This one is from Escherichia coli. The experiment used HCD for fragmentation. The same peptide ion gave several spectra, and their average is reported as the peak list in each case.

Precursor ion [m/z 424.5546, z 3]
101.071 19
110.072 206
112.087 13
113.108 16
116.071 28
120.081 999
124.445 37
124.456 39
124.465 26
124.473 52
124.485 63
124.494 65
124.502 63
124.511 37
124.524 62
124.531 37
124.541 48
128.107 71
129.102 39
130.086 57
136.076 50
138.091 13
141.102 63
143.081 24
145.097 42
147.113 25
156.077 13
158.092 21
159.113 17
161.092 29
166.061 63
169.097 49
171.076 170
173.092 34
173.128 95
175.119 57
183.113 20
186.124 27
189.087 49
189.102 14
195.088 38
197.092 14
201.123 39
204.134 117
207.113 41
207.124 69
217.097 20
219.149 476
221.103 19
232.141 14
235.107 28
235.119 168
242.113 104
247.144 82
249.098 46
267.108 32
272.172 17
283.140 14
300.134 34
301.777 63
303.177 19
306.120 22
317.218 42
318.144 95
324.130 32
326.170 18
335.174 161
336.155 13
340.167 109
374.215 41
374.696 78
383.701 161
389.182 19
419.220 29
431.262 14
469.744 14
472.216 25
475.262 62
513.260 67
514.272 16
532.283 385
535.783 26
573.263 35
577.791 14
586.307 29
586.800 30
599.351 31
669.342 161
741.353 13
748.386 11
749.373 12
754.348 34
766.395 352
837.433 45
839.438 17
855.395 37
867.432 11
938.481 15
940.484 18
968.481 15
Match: VFSTAPHGTAAGR
Assignment confidence: confident
PTMs: none | Monoisotopic mass: 1270.6418 Da | Protein match: Protein TusC (tusC, P45531) | Protein positions: 7-19 | Residues whose order the peaks leave open: V1-F2
Peak labels:
175.12 y1 +R
232.14 y2 +G
303.18 y3 +A
374.22 y4 +A
475.26 y5 +T
532.28 y6 +G
669.34 y7 +H
335.17 y7(2+)
766.40 y8 +P
383.70 y8(2+)
837.43 y9 +A
419.22 y9(2+)
938.48 y10 +T
469.74 y10(2+)
513.26 y11(2+) +S
247.14 b2 +VF
158.09 y1-NH3
514.27 y6-H2O
326.17 y7-H2O(2+)
748.39 y8-H2O
749.37 y8-NH3
374.70 y8-H2O(2+)
577.79 y12-H2O(2+)
219.15 a2
141.10 internal AP-CO
143.08 internal AA
145.10 internal TA-CO
161.09 internal ST-CO
169.10 internal AP
171.08 internal ST-H2O
173.09 internal TA
189.09 internal ST
195.09 internal HG
207.11 internal FS-CO
207.12 internal PH-CO
217.10 internal FS-H2O
235.11 internal FS
235.12 internal PH
318.14 internal FST-H2O
336.16 internal FST
110.07 imm H
112.09 imm R-NH3
120.08 imm F